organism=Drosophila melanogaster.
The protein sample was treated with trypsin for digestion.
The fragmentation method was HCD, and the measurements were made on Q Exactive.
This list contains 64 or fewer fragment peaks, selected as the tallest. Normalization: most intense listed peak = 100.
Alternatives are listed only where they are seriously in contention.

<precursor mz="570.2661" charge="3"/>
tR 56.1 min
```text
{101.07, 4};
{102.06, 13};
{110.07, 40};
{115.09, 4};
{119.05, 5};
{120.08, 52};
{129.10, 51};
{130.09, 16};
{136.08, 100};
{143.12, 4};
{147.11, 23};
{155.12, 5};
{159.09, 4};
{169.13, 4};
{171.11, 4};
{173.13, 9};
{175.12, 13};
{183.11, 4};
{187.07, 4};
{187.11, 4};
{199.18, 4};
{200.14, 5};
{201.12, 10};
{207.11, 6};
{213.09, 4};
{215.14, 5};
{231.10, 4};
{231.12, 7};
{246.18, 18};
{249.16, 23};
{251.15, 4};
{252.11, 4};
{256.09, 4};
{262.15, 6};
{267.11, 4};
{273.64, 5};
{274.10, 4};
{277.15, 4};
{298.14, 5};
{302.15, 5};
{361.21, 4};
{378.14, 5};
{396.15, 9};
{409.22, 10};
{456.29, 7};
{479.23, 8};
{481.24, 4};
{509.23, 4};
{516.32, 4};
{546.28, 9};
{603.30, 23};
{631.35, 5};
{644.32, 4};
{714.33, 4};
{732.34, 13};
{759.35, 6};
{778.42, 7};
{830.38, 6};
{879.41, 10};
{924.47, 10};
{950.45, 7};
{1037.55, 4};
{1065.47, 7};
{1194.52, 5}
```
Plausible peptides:
1) KADSLEDAFEGHFSR [90%]
Mods: none
Precursor mass error: -5.1 ppm
Explained intensity: 39%
Backbone bonds with an ion: 11 of 14
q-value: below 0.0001
Source protein: Ubiquitin carboxyl-terminal hydrolase 36 (scny, Q9VRP5)
Location: 333-347
Order not shown by the fragments: K1-A2, D3-L5
What each peak is: 175.12 = y_1, 262.15 = y_2, 409.22 = y_3, 546.28 = y_4, 273.64 = y_4++, 603.30 = y_5, 302.15 = y_5++, 732.34 = y_6, 879.41 = y_7, 950.45 = y_8, 1065.47 = y_9, 1194.52 = y_10, 200.14 = b_2, 644.32 = b_6, 759.35 = b_7, 830.38 = b_8, 714.33 = y_6-H2O, 183.11 = b_2-NH3, 298.14 = b_3-NH3, 256.09 = internal ADS-H2O, 274.10 = internal ADS, 102.06 = E immonium, 110.07 = H immonium, 120.08 = F immonium